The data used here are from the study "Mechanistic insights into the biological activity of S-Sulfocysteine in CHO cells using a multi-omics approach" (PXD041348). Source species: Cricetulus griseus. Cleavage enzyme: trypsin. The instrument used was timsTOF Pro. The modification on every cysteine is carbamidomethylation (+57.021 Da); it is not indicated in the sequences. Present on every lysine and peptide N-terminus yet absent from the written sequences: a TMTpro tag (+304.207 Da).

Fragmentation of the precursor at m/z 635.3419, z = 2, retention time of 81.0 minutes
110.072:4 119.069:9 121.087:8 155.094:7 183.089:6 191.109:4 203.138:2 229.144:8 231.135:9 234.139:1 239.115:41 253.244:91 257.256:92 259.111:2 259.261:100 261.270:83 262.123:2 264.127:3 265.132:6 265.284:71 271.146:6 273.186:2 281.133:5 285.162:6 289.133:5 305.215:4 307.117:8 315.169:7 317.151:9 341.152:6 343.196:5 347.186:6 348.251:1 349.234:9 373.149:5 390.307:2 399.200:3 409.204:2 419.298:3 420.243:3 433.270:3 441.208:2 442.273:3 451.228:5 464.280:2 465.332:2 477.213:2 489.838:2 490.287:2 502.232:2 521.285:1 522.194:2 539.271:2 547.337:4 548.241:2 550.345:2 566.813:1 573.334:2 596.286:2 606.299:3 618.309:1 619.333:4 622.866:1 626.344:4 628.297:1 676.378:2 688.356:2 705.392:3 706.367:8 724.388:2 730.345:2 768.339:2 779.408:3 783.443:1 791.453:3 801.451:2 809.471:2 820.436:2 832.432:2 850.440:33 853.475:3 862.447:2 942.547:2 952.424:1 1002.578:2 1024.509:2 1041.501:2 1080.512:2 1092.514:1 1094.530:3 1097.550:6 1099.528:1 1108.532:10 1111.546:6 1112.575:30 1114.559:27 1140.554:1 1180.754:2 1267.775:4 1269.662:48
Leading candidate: DAQSIFER (90%)
Modifications: only the fixed ones
Precursor error: +0.5 ppm
Bonds covered: 5 of 7
Observed mass: 1268.669 Da
Residues whose order the peaks leave open: F6-R8
Peak assignments: {"305.22": "whole tag", "420.24": "b1", "451.23": "y3", "619.33": "b3", "626.34": "parent-H2O^2", "688.36": "b4-H2O", "706.37": "b4", "779.41": "y6", "801.45": "b5-H2O", "832.43": "y7-H2O", "850.44": "y7"}